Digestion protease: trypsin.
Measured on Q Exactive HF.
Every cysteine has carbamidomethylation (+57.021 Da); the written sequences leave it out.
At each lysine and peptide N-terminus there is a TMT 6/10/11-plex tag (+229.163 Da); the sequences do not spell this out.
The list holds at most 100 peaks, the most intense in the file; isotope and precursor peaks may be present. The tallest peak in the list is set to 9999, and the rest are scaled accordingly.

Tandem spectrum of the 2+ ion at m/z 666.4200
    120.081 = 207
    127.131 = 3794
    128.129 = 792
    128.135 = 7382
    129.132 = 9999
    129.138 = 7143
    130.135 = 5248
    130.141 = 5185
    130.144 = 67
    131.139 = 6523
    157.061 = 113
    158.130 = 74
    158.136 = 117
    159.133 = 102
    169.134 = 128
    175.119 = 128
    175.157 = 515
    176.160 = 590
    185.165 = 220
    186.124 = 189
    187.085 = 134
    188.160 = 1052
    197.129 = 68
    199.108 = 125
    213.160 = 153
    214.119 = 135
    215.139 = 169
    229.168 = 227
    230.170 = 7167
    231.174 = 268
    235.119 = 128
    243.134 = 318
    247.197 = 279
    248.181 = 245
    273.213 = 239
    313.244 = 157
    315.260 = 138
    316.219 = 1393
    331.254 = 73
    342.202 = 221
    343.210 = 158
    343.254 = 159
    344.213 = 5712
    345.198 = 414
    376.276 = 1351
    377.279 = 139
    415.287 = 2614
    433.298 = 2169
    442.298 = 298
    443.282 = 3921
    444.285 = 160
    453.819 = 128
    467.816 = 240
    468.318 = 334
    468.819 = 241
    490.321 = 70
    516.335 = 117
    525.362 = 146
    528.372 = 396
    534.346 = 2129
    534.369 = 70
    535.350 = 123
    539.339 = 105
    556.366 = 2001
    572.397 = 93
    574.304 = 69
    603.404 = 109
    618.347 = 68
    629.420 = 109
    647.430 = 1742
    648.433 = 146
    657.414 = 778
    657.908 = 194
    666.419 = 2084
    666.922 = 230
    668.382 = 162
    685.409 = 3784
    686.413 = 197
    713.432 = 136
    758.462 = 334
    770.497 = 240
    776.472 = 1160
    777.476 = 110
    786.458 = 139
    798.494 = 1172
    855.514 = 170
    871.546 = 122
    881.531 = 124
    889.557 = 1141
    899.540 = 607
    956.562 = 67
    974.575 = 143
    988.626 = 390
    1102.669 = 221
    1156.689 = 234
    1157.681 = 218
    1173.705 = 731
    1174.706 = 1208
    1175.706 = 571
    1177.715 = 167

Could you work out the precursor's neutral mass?
1330.825 Da, where the mass equals 2 times (m/z − 1.00728).

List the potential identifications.
NVLELTGK
P(correct): 99%
Alternative assignments: none close

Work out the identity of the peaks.
* 127.131 = reporter ion
* 128.129 = reporter ion
* 128.135 = reporter ion
* 129.132 = reporter ion
* 129.138 = reporter ion
* 130.135 = reporter ion
* 130.141 = reporter ion
* 130.144 = reporter ion
* 131.139 = reporter ion
* 185.165 = internal VL-CO
* 197.129 = internal LT-H2O
* 213.160 = internal VL
* 215.139 = internal LT
* 230.170 = intact tag
* 231.174 = intact tag 13C
* 243.134 = internal LE
* 316.219 = a1+
* 342.202 = internal VLE
* 344.213 = b1+
* 376.276 = y1+
* 377.279 = y1+ 13C
* 415.287 = a2+
* 433.298 = y2+
* 443.282 = b2+
* 444.285 = b2+ 13C
* 516.335 = y3-H2O+
* 528.372 = a3+
* 534.346 = y3+
* 535.350 = y3+ 13C
* 539.339 = b3-NH3+
* 556.366 = b3+
* 629.420 = y4-H2O+
* 647.430 = y4+
* 648.433 = y4+ 13C
* 657.414 = parent-H2O++
* 666.419 = parent++
* 666.922 = parent++ 13C
* 668.382 = b4-NH3+
* 685.409 = b4+
* 686.413 = b4+ 13C
* 758.462 = y5-H2O+
* 770.497 = a5+
* 776.472 = y5+
* 777.476 = y5+ 13C
* 798.494 = b5+
* 871.546 = y6-H2O+
* 881.531 = b6-H2O+
* 889.557 = y6+
* 899.540 = b6+
* 956.562 = b7+
* 988.626 = y7+

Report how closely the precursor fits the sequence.
Theoretical m/z = 666.4186, thus error = +2.1 ppm.